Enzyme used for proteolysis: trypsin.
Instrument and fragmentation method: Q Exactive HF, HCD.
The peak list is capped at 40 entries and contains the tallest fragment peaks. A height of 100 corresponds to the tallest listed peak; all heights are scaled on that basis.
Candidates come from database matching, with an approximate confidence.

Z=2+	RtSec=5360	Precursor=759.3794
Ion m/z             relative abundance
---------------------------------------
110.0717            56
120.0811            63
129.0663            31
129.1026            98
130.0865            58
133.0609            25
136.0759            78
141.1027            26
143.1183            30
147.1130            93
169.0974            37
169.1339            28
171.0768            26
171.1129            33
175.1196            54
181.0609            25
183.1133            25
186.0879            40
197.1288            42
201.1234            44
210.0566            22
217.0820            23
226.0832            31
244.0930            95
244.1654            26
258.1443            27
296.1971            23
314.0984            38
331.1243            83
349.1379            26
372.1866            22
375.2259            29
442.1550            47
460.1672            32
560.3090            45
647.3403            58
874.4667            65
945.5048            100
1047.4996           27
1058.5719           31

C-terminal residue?
Lysine, K.

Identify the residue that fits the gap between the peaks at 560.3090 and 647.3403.
The gap amounts to 87.0313; the matching residue is serine (S) at residue mass 87.0320.

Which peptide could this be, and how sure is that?
ESDQIANLSGQLDK
Confidence: 99%
Could also be: none close

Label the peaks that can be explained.
y1-H2O 129.10 | y1-NH3 130.09 | y1 147.11 | b2 217.08 | int LSG 258.14 | b3-H2O 314.10 | int SDQ 331.12 | int NLSG 372.19 | y3 375.23 | b4-H2O 442.16 | b4 460.17 | y5 560.31 | y6 647.34 | y8 874.47 | y9 945.50 | y10 1058.57

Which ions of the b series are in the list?
b2 and b4.